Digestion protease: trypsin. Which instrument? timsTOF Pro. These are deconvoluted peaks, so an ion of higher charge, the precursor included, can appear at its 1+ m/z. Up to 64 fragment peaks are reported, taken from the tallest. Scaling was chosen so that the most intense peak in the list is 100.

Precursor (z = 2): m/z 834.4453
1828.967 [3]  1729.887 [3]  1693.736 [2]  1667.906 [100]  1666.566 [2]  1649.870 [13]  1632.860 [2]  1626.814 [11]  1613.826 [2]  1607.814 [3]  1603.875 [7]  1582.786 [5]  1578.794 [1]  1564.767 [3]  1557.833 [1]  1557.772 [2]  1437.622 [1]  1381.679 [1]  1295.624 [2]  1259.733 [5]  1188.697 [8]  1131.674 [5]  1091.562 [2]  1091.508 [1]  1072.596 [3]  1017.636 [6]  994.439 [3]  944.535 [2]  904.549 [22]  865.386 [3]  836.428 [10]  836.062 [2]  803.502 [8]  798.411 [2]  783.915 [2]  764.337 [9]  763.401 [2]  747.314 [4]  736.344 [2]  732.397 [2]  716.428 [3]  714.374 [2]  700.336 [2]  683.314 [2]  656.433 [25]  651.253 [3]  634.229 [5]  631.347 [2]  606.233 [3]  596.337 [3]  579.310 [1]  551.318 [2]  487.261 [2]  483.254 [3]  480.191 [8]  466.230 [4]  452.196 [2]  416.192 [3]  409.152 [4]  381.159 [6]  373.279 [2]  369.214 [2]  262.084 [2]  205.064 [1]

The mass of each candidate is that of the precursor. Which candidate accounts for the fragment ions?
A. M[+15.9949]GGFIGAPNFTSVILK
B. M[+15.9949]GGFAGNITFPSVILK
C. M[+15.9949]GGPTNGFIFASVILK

Best fit: B

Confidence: 99%
Assigned peaks:
- 205.064: b2+
- 262.084: b3+
- 373.279: y3+
- 381.159: a4+
- 409.152: b4+
- 416.192: b5-CH4SO+
- 452.196: a5+
- 480.191: b5+
- 634.229: b7-NH3+
- 651.253: b7+
- 656.433: y6+
- 700.336: b8-CH4SO+
- 736.344: a8+
- 747.314: b8-NH3+
- 764.337: b8+
- 803.502: y7+
- 865.386: b9+
- 904.549: y8+
- 994.439: b10-H2O+
- 1017.636: y9+
- 1131.674: y10+
- 1188.697: y11+
- 1259.733: y12+